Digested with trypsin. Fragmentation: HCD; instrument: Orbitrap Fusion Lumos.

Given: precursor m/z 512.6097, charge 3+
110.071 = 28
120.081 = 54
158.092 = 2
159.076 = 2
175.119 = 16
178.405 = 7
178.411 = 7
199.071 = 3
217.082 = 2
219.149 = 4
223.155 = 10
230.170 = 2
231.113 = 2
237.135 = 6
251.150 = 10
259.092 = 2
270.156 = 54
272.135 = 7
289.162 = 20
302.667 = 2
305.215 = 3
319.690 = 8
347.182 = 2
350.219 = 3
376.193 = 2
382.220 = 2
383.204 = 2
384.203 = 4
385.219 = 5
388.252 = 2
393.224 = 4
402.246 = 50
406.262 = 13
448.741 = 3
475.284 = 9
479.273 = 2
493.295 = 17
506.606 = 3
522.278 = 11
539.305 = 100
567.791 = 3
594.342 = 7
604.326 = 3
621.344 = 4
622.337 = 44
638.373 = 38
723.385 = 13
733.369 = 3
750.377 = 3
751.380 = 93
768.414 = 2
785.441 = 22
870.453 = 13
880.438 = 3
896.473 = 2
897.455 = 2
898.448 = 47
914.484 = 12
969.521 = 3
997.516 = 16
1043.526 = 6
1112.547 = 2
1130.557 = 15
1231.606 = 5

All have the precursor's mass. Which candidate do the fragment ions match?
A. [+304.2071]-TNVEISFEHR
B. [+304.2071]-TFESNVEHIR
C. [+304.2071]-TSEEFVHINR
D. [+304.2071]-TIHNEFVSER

Option C: [+304.2071]-TSEEFVHINR. In terms of matched b and y ions, the counts are 3 for A, 3 for B, 19 for C and 3 for D.

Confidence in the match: confident, 99%
Fragment annotation: 110.071 imm(H); 120.081 imm(F); 158.092 y1-NH3; 175.119 y1; 199.071 internal SE-H2O; 217.082 internal SE; 223.155 internal HI-CO; 237.135 internal VH; 251.150 internal HI; 259.092 internal EE; 270.156 y4++; 272.135 y2-NH3; 289.162 y2; 305.215 cleaved tag; 319.690 y5++; 350.219 internal VHI; 384.203 internal FVH; 385.219 y3-NH3; 393.224 y6++; 402.246 y3; 406.262 b1; 448.741 y7-H2O++; 475.284 b2-H2O; 493.295 b2; 506.606 parent-H2O+++; 522.278 y4-NH3; 539.305 y4; 567.791 b7++; 594.342 a3; 604.326 b3-H2O; 621.344 y5-NH3; 622.337 b3; 638.373 y5; 723.385 a4; 733.369 b4-H2O; 751.380 b4; 768.414 y6-NH3; 785.441 y6; 870.453 a5; 880.438 b5-H2O; 896.473 y7-H2O; 897.455 y7-NH3; 898.448 b5; 914.484 y7; 969.521 a6; 997.516 b6; 1043.526 y8; 1112.547 y9-H2O; 1130.557 y9